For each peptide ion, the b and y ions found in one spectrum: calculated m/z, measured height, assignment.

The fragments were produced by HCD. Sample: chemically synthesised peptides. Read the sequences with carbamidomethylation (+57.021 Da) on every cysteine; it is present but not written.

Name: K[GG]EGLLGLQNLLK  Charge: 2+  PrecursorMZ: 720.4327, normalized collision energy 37
1068.678 [999] [y10], 785.488 [989] [y7]
898.572 [809] [y8], 147.113 [480] [y1]
1197.720 [350] [y11], 372.188 [340] [b2]
615.382 [340] [y5], 260.197 [330] [y2]
655.377 [290] [b5], 487.324 [270] [y4]
542.293 [270] [b4], 429.209 [200] [b3]
712.399 [190] [b6], 728.466 [190] [y6]
1067.584 [180] [b9], 373.281 [160] [y3]
953.541 [150] [b8], 825.483 [140] [b7]
1011.656 [100] [y9], 1180.668 [100] [b10]

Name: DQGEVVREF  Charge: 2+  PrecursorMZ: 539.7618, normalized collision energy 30
835.431 [999] [y7], 244.093 [490] [b2]
649.367 [380] [y5], 550.298 [370] [y4]
451.230 [230] [y3], 778.409 [130] [y6]
301.114 [120] [b3], 430.157 [70] [b4]
166.086 [60] [y1], 529.225 [30] [b5]
784.395 [20] [b7], 913.437 [20] [b8]
295.129 [10] [y2]

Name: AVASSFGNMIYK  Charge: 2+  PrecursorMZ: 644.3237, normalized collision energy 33
171.113 [999] [b2], 1117.535 [649] [y10]
1046.498 [519] [y9], 725.365 [470] [y6]
959.466 [460] [y8], 872.433 [380] [y7]
310.176 [340] [y2], 147.113 [310] [y1]
242.150 [240] [b3], 423.260 [120] [y3]
668.344 [100] [y5], 554.301 [70] [y4]
329.182 [60] [b4]

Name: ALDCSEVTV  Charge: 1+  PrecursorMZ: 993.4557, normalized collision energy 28
676.261 [999] [b6], 775.329 [639] [b7]
460.186 [350] [b4], 300.155 [310] [b3]
547.218 [280] [b5], 876.377 [250] [b8]
185.128 [120] [b2], 219.134 [100] [y2]
318.202 [30] [y3], 534.277 [20] [y5]

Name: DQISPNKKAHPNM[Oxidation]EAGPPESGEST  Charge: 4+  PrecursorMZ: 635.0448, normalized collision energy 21
867.915 [999] [b16^2], 777.694 [841] [b22^3]
207.098 [447] [y2], 686.662 [434] [b19^3]
611.297 [394] [b17^3], 578.946 [355] [b16^3]
559.939 [342] [b15^3], 806.705 [329] [b23^3]
715.672 [223] [b20^3], 120.066 [210] [y1]
839.404 [210] [b15^2], 734.680 [184] [b21^3]
244.093 [171] [b2], 536.260 [131] [b14^3]
803.886 [92] [b14^2], 706.289 [79] [y7]
1029.489 [79] [b19^2], 393.162 [66] [y4]
480.194 [66] [y5], 916.441 [66] [b17^2]
643.648 [39] [b18^3], 739.364 [39] [b13^2]
765.362 [39] [y22^3], 803.342 [39] [y8]
860.363 [39] [y9], 357.177 [26] [b3]
493.245 [26] [b13^3], 1101.516 [26] [b21^2]

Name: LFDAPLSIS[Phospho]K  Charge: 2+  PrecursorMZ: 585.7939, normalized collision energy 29
910.428 [999] [y8], 376.187 [769] [b3]
724.364 [649] [y6], 261.160 [490] [b2]
795.401 [420] [y7], 1057.497 [350] [y9]
147.113 [220] [y1], 447.224 [100] [b4]
514.227 [60] [y4]

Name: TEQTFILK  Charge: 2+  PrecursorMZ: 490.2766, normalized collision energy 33
749.456 [999] [y6], 260.197 [709] [y2]
147.113 [599] [y1], 231.098 [599] [b2]
621.397 [599] [y5], 520.349 [330] [y4]
373.281 [270] [y3], 878.498 [240] [y7]

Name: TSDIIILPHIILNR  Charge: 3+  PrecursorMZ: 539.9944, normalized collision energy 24
601.393 [999] [y10^2], 431.767 [669] [y7^2]
715.448 [609] [y12^2], 657.935 [589] [y11^2]
862.526 [589] [y7], 304.114 [579] [b3]
544.851 [549] [y9^2], 189.087 [320] [b2]
488.309 [280] [y8^2], 417.198 [220] [b4]
175.119 [190] [y1], 758.964 [140] [y13^2]
383.240 [120] [y6^2], 975.610 [110] [y8]
530.282 [100] [b5], 515.330 [90] [y4]
628.414 [80] [y5]

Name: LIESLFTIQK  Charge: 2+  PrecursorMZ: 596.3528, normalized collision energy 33
965.530 [999] [y8], 227.175 [390] [b2]
836.488 [390] [y7], 636.372 [280] [y5]
489.303 [240] [y4], 275.171 [180] [y2]
388.255 [140] [y3], 749.456 [120] [y6]
1078.614 [120] [y9], 147.113 [70] [y1]
356.218 [40] [b3], 443.250 [30] [b4]

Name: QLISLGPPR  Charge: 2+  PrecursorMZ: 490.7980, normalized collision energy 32
626.362 [999] [y6], 739.446 [879] [y7]
426.246 [749] [y4], 539.330 [270] [y5]
242.150 [190] [b2], 369.224 [180] [y3]
355.234 [90] [b3], 852.530 [70] [y8]
175.119 [60] [y1], 370.227 [30] [y7^2]
272.172 [20] [y2]

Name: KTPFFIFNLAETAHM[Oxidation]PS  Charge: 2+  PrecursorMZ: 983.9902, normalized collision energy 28
882.943 [999] [b15^2], 809.425 [450] [b14^2]
869.419 [410] [y15^2], 350.138 [200] [y3]
1233.557 [160] [y11], 487.197 [150] [y4]
859.361 [150] [y8], 203.103 [130] [y2]
1086.488 [130] [y10], 659.282 [120] [y6]
230.150 [110] [b2], 734.424 [90] [b6]
788.324 [80] [y7], 919.943 [80] [y16^2]
972.445 [80] [y9], 1346.641 [60] [y12]
558.234 [50] [y5], 621.340 [50] [b5]
881.492 [50] [b7], 931.469 [50] [b16^2]
1108.619 [50] [b9], 1179.656 [40] [b10]
1308.699 [40] [b11], 1480.783 [40] [b13]
474.271 [30] [b4], 747.358 [30] [y13^2]
1493.709 [30] [y13], 995.535 [20] [b8]

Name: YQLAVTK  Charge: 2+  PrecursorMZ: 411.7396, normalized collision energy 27
531.350 [999] [y5], 292.129 [519] [b2]
248.160 [490] [y2], 418.266 [260] [y4]
659.409 [190] [y6], 347.229 [170] [y3]
147.113 [120] [y1], 405.213 [50] [b3]
476.250 [30] [b4], 330.208 [10] [y6^2]